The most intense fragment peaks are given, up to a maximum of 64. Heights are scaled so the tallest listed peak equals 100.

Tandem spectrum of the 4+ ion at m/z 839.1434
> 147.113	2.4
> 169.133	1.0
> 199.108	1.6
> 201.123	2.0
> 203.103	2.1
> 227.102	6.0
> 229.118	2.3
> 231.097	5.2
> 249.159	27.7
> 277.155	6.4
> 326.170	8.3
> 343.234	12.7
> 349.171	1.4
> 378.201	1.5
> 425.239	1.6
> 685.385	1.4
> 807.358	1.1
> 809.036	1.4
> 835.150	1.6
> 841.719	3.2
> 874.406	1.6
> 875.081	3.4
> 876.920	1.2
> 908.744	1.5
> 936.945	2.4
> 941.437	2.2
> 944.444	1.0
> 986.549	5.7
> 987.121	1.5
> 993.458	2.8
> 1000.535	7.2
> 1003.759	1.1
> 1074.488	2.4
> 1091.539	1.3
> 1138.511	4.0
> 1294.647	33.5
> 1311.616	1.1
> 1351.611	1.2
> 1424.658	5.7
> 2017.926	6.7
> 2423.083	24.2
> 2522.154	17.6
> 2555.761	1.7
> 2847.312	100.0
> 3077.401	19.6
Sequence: YITEPEVVFEEHEVNEDIRPMTAFESDK
Reliability: fairly high
PTMs: none; Chemical formula: C148H221N35O52S; Calculated mass: 3352.5446 Da; Precursor mass error: -0.0 ppm; Matched intensity: 80%; Backbone bonds with an ion: 11 of 27; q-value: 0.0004; Source protein: G-rich sequence factor 1 (Grsf1, Q8C5Q4); Residues: 348-375; Species: Mus musculus; Measured neutral mass: 3352.544 Da; Stretches of unproven order: Y1-I2, P5-E6, H12-D17, I18-E25, S26-D27
What each peak is: 2847.312 (y24); 1294.647 (y11); 249.159 (a2); 2423.083 (y20); 3077.401 (y26); 2522.154 (y21); 326.170 (int. PEV); 2017.926 (y17); 277.155 (b2); 227.102 (int. EP); 231.097 (y4-NH3^2); 1138.511 (y19^2); 147.113 (y1); 229.118 (int. EV); 201.123 (int. EV-CO); 874.406 (y22^3); 425.239 (int. PEVV); 199.108 (int. EP-CO); 378.201 (b3); 349.171 (y3)

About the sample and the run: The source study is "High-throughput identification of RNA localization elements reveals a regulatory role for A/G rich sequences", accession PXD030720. The material is from Mus musculus. Sample details: material: RNA pull-down eluate from differentiated neuronal cell lysate; extract: desthiobiotinylated RNA affinity purification. Protease for the digest: trypsin. MS instrument: Q Exactive HF. Note that fragments of known charge are reported as if singly charged.